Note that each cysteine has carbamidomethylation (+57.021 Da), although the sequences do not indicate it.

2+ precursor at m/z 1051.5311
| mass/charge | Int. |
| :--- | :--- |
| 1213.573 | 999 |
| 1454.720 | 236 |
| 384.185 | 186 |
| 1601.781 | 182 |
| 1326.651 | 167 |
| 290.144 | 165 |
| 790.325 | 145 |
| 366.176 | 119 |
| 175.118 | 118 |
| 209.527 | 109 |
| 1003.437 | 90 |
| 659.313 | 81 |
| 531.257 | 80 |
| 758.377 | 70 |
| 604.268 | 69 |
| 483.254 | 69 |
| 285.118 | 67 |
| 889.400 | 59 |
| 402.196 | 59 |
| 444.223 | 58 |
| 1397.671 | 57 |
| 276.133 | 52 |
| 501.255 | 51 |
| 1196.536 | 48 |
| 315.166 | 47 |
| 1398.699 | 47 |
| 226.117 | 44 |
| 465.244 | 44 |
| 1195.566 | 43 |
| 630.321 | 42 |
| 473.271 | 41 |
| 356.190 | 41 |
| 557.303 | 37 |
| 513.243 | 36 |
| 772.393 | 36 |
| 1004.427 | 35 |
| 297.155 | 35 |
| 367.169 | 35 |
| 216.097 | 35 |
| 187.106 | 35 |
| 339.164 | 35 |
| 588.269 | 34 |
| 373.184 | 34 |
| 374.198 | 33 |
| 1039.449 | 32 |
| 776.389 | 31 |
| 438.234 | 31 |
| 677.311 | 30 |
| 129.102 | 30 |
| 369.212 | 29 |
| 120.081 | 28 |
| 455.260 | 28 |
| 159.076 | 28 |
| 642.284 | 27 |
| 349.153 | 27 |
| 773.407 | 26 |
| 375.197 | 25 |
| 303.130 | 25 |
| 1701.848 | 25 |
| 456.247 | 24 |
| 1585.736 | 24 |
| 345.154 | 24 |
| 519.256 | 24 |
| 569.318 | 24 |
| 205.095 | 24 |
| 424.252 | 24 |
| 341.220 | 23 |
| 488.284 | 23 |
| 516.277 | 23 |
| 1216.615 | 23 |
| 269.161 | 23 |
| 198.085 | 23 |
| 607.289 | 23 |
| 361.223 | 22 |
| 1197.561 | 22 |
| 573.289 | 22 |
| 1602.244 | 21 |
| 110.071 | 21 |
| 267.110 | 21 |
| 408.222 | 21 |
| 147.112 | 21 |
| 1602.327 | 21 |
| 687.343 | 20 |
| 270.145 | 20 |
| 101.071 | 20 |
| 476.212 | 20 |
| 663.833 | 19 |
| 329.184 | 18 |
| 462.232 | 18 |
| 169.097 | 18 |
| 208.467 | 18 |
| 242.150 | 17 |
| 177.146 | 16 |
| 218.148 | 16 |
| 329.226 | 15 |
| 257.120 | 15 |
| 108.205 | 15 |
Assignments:
ion	m/z
y1	175.118
y2	290.144
y4	476.212
y5	604.268
y7	790.325
y8	889.400
y9	1003.437
y11	1213.573
y11^2+	607.289
y12	1326.651
y12^2+	663.833
y14	1454.720
y15	1601.781
b2	187.106
b4	315.166
b5	402.196
b9	776.389
y11-H2O	1195.566
y11-NH3	1196.536
b2-H2O	169.097
b4-H2O	297.155
b5-H2O	384.185
b6-H2O	483.254
b7-H2O	630.321
b8-H2O	687.343
b9-H2O	758.377
a5	374.198
internal-SA	159.076
internal-SAG-H2O	198.085
internal-FG	205.095
internal-SAG	216.097
internal-GAL	242.150
internal-FGA	276.133
internal-SAGS	303.130
internal-PLNV	424.252
imm Q	101.071
imm F	120.081
Call: VSAGSVFGALPLNVGEQADDR, 99%
Mods: none; Formula: C90H144N26O32; Backbone bonds with an ion: 14 of 20; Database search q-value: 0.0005; Observed mass: 2101.048 Da

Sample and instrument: Protease used: trypsin. Instrument: Q Exactive HF-X.